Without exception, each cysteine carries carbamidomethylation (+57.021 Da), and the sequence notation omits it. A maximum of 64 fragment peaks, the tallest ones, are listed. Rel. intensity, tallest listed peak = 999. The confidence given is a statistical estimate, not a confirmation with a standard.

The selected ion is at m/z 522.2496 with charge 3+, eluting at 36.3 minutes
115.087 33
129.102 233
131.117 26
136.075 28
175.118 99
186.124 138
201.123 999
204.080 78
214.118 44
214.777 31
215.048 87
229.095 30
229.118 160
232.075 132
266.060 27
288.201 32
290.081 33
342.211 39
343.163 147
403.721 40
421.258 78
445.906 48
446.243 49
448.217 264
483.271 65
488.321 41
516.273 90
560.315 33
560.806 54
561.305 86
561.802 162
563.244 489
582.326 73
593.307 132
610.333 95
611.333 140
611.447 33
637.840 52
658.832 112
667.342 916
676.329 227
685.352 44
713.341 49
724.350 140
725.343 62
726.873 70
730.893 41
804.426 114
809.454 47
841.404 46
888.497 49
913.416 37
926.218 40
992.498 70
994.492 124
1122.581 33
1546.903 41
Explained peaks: y1 +R at 175.118, y3 +FV at 421.258, y5 +GD at 593.307, y6 +M at 724.350, y11²⁺ at 667.342, b2 +AC at 232.075, b6 at 713.341, b7 +Q at 841.404, y11-NH3²⁺ at 658.832, a2 at 204.080, a6 at 685.352, int(PREVQ) at 610.333
First choice: ACPREVQMGDFVR
Match confidence: 99%
Formula: C65H105N21O20S2 | Calculated mass: 1563.7286 Da | Intensity explained: 29% | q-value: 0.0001 | Source protein: Peptidyl-prolyl cis-trans isomerase FKBP10 (FKBP10, Q96AY3) | Organism: Homo sapiens

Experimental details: Sample from Homo sapiens. The study asks whether N-terminal cysteine proteins are acetylated by NatA or oxidised by the oxygen-sensing enzyme ADO. Here, FLAG-tagged JunB was immunoprecipitated from ADO knockout HAP1 cells treated with control siRNA or siRNA against NAA10 or NAA20, with two biological replicates each. The JunB N-terminal acetylation status was then determined by LC-MS/MS. Flag-Trap immunoprecipitation of JUNB-FLAG, on-bead reduction (DTT), alkylation (chloroacetamide), overnight Arg-C digestion, C18 desalting; nanoLC (Ultimate 3000, EASY-spray) coupled to Orbitrap Eclipse, label-free DDA. Sample conditions: strain: HAP1; material: cells; genotype: ADO knockout, transfected with JUNB-FLAG plasmid; health: chronic myelogenous leukemia derived cell line; treatment: non-targeting control siRNA; dose: 25 nM siRNA; medium: IMDM; extract: JUNB-FLAG immunoprecipitation (Flag-Trap), Arg-C digest. Acquisition details: instrument Orbitrap Eclipse, fragmentation HCD.